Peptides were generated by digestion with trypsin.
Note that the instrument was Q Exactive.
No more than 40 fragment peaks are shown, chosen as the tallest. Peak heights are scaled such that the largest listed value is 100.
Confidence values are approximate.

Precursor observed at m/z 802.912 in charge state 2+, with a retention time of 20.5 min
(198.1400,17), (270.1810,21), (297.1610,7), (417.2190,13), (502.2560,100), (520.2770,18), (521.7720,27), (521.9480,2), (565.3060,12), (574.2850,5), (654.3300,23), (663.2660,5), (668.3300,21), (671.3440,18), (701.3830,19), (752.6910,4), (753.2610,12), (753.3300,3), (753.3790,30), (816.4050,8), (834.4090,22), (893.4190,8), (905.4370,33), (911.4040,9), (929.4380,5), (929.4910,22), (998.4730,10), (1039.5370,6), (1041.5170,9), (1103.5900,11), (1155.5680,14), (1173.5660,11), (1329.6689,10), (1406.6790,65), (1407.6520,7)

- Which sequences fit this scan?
  VVAYDQIDKAPEEK (99%)

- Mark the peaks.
  502.2560 is y4; 701.3830 is y6; 816.4050 is y7; 929.4910 is y8; 668.3300 is y11++; 1406.6790 is y12; 753.3790 is y13++; 270.1810 is b3; 1103.5900 is b10; 1329.6689 is b12; 1039.5370 is y9-H2O; 520.2770 is y9-H2O++; 1155.5680 is y10-NH3

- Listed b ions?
  b3, b10 and b12.